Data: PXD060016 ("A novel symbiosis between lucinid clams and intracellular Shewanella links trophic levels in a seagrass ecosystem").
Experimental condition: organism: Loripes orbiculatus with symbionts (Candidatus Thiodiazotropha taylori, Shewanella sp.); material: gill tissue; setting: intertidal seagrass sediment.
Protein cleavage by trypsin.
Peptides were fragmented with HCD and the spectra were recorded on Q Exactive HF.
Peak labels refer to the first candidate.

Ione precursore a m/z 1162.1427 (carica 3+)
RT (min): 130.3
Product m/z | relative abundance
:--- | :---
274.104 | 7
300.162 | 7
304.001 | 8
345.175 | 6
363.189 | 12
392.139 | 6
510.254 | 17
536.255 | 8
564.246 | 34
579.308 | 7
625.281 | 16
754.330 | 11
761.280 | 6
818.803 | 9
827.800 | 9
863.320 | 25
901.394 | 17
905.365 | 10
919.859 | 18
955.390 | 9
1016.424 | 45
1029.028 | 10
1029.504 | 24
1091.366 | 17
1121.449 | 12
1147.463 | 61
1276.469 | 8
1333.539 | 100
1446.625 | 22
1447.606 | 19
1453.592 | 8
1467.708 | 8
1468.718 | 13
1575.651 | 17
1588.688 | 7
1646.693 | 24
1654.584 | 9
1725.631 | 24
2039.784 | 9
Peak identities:
- y3, 363.189
- y4, 510.254
- y5, 625.281
- y6, 754.330
- y7, 901.394
- y8, 1016.424
- y9, 1147.463
- y10, 1333.539
- y11, 1446.625
- y12, 1575.651
- y13, 1646.693
- b5, 564.246
- b8, 905.365
- b10, 1121.449
- b15, 1654.584
- b16, 1725.631
- y3-18, 345.175
- a5, 536.255
- SDA internal, 274.104
Best hit: LMN(+0.98)GFPEDSESDESDALAEIWMDFEDFESK 90%
PTMs: deamidation on N3
Molecular formula: C151H214N32O59S2
Mass error: -3.1 ppm
Intensity explained: 67%
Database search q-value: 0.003
Neutral mass: 3483.406 Da
Order not fixed by the main ion series: L1-F5, P6-D8, S9-E10, S11-D15, E28-K30